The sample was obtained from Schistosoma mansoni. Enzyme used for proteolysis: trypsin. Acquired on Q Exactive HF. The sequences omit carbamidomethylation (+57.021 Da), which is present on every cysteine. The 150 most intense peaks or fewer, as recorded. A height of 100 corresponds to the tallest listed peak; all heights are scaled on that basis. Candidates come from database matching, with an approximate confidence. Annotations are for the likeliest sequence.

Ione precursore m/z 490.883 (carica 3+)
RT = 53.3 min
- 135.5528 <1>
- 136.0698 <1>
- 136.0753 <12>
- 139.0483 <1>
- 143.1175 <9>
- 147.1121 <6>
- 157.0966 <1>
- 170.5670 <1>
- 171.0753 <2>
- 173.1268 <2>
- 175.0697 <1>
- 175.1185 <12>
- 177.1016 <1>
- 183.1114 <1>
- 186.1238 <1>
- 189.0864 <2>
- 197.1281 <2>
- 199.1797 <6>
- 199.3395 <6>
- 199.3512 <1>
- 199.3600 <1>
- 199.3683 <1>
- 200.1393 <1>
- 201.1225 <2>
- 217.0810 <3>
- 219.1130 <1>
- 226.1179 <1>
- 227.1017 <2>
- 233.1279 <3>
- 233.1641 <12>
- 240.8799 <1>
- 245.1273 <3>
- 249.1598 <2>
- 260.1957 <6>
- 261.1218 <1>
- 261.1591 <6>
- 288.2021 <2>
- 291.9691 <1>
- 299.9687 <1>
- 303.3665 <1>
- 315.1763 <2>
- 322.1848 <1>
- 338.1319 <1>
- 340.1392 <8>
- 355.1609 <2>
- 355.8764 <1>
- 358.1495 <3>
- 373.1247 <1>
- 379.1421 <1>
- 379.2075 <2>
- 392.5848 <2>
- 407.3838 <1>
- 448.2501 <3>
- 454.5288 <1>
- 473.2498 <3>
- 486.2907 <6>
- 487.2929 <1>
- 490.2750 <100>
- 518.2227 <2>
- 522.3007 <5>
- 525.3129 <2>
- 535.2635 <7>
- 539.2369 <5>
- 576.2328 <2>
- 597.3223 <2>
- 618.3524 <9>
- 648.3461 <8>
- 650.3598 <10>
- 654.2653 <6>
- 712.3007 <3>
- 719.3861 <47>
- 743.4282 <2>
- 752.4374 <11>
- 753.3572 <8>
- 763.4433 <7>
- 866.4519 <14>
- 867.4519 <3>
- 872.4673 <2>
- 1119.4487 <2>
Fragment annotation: y1 = 175.1185; y2 = 322.1848; y3 = 379.2075; y4 = 539.2369; y5 = 654.2653; b5 = 576.2328; a2 = 143.1175
Suggested sequence: GLEM[Oxidation]ELQDCGFR
How sure: 90%
Formula: C60H95N17O22S2; Calculated monoisotopic mass: 1469.6279 Da; Share of listed intensity explained: 9%; Cleavages seen: 6 of 11; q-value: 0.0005; Taxon: Schistosoma mansoni